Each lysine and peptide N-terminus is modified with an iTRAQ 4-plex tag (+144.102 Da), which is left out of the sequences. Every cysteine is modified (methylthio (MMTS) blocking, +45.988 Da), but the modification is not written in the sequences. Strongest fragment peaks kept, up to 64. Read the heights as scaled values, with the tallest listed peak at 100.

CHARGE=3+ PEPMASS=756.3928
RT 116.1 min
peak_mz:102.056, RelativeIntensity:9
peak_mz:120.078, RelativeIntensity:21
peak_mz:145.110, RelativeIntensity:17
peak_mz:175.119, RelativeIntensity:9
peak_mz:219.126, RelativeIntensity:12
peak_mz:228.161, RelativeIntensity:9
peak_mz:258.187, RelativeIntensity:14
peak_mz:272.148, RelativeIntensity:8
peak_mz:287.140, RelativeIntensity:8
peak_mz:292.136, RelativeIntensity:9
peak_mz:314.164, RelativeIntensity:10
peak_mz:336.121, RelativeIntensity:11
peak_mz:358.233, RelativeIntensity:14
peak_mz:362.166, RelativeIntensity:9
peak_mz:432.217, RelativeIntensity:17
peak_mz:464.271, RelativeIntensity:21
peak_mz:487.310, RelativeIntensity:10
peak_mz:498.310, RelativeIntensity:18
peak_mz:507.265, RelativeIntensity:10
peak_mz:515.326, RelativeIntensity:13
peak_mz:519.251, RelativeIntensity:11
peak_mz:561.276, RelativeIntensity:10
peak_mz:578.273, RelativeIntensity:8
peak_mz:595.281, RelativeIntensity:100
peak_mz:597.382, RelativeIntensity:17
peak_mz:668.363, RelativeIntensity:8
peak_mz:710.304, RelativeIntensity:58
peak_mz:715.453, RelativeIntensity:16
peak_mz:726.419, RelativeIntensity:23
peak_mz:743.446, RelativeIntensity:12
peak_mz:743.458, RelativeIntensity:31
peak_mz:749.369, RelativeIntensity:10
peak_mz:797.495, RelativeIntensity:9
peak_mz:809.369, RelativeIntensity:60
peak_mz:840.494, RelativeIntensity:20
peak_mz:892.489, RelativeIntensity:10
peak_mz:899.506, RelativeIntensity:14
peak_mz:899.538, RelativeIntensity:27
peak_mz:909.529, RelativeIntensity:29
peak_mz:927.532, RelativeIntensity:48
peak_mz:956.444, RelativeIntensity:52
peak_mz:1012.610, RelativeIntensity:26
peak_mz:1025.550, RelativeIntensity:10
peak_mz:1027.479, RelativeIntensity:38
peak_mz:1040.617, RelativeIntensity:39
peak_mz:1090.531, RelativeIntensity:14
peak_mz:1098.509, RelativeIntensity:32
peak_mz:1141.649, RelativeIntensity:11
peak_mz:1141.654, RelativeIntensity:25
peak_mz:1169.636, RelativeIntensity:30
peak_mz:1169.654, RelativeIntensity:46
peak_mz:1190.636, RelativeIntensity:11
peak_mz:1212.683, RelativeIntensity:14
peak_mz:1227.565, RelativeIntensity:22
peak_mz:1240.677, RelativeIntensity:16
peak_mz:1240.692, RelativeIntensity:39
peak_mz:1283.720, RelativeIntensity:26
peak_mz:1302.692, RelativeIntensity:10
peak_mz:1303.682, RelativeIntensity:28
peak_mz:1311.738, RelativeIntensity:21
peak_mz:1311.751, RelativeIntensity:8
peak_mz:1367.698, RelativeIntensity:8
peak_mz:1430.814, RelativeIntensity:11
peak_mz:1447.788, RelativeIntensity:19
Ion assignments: 175.119 -> y1 +R; 432.217 -> y4 +GAE; 595.281 -> y5 +Y; 710.304 -> y6 +D; 809.369 -> y7 +V; 956.444 -> y8 +F; 1027.479 -> y9 +A; 1098.509 -> y10 +A; 1227.565 -> y11 +E; 743.458 -> b5; 840.494 -> b6 +P; 927.532 -> b7 +S; 464.271 -> b7^2+; 1040.617 -> b8 +L; 1169.654 -> b9 +E; 1240.692 -> b10 +A; 1311.738 -> b11 +A; 287.140 -> y2-17; 498.310 -> b3-17; 597.382 -> b4-17; 726.419 -> b5-17; 909.529 -> b7-18; 715.453 -> a5; 899.538 -> a7; 362.166 -> int FVD; 120.078 -> imm. F; 145.110 -> intact tag
Putative peptide: ITRVEPSLEAAFVDYGAER, probability 99%
Modifications: only the fixed ones; Elemental formula: C98[13C]3H159N26[15N]O32; Calculated monoisotopic mass: 2266.1715 Da; Precursor error: -6.6 ppm; Intensity explained: 63%; Precursor neutral mass: 2266.157 Da; Order not shown by the fragments: I1-E5, G16-E18

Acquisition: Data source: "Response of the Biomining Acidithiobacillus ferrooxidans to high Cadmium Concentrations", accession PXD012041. The sample derives from Acidithiobacillus ferrooxidans ATCC 53993. The study asks how the biomining acidophile Acidithiobacillus ferrooxidans ATCC 53993 copes with high cadmium concentrations. Cells grown without cadmium, cells adapted to 100 mM CdSO4 and cells given a 60 min shock in 75 mM CdSO4 were compared by iTRAQ 4-plex quantitative proteomics. The three labelled samples were pooled into one mix, which was injected three times as technical replicates. Digest: trypsin. Measurements were performed with TripleTOF 5600 as the instrument.